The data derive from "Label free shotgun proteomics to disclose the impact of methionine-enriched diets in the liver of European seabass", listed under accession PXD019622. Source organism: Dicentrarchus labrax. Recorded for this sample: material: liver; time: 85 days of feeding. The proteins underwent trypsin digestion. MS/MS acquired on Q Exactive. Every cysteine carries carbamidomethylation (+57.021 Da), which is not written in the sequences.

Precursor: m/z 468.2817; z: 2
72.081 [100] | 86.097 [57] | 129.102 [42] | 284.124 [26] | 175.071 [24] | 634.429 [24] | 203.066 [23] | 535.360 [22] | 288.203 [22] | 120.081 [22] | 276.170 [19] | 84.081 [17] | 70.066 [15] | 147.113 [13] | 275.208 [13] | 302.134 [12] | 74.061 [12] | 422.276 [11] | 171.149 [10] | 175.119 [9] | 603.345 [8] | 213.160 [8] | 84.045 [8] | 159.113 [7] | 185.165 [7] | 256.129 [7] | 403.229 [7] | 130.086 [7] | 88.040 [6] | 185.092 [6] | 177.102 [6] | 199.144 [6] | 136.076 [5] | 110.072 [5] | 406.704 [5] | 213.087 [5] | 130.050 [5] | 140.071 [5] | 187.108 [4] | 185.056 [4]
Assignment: DSVVLFKK
How sure: secure, 99%
Molecular formula: C44H74N10O12
Theoretical neutral mass: 934.5488 Da
Precursor error: +0.1 ppm
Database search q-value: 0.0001
Residues whose order the peaks leave open: D1-S2
Annotated peaks: V immonium = 72.081; K-NH3 immonium = 84.081; L/I immonium = 86.097; a1 = 88.040; F immonium = 120.081; y1-H2O = 129.102; y1-NH3 = 130.086; y1 = 147.113; int SV-CO = 159.113; int VV-CO = 171.149; a2 = 175.071; b2-H2O = 185.056; int VL-CO = 185.165; int SV = 187.108; int VV = 199.144; b2 = 203.066; int VL = 213.160; y2 = 275.208; int FK = 276.170; b3-H2O = 284.124; b3 = 302.134; y3 = 422.276; y4 = 535.360; y5 = 634.429